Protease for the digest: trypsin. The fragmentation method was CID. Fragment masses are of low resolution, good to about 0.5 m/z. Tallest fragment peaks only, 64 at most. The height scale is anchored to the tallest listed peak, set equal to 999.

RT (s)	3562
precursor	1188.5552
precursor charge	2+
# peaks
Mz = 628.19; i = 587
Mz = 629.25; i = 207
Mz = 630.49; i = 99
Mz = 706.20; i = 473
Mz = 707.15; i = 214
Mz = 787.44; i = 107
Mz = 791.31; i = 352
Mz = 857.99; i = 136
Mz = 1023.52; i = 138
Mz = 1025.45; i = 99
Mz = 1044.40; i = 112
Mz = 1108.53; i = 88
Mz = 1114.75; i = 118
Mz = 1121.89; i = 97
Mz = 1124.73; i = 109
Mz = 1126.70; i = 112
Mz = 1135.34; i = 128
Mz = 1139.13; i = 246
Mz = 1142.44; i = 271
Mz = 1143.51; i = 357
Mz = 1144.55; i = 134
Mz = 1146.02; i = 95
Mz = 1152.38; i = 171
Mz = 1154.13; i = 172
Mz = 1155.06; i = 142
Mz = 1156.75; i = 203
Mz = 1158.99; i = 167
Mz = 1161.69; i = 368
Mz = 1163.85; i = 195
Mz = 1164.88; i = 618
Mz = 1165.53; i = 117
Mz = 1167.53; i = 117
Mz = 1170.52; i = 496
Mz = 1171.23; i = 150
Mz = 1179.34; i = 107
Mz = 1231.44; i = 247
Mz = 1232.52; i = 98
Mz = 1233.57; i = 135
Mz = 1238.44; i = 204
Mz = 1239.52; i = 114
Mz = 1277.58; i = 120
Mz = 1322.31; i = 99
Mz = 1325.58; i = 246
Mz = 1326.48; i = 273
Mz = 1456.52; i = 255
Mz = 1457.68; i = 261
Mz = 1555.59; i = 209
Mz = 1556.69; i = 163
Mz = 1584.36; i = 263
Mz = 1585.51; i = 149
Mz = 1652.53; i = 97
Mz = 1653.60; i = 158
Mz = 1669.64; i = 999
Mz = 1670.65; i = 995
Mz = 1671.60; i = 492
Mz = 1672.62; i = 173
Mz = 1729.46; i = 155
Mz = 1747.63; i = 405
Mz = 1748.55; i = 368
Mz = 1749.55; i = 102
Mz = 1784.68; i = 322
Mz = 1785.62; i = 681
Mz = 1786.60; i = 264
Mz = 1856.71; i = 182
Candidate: KDLYAN[Deamidated]NVMSGGTTMYPGIADR as its M+1 isotope, low, 55%; else KDLYANN[Deamidated]VMSGGTTMYPGIADR as its M+1 isotope, very low, 30%
Observed mass: 2375.096 Da (M+1 peak)
Peak identities for the leading candidate:
| m/z | ion |
|---|---|
| 628.19 | y6 |
| 629.25 | y6 isotope |
| 706.20 | b6 |
| 707.15 | b6 isotope |
| 791.31 | y7 |
| 1023.52 | y9 |
| 1238.44 | y12 |
| 1239.52 | y12 isotope |
| 1325.58 | y13 |
| 1456.52 | y14 |
| 1457.68 | y14 isotope |
| 1555.59 | y15 |
| 1556.69 | y15 isotope |
| 1669.64 | y16 |
| 1670.65 | y16 isotope |
| 1747.63 | b16 |
| 1748.55 | b16 isotope |
| 1784.68 | y17 |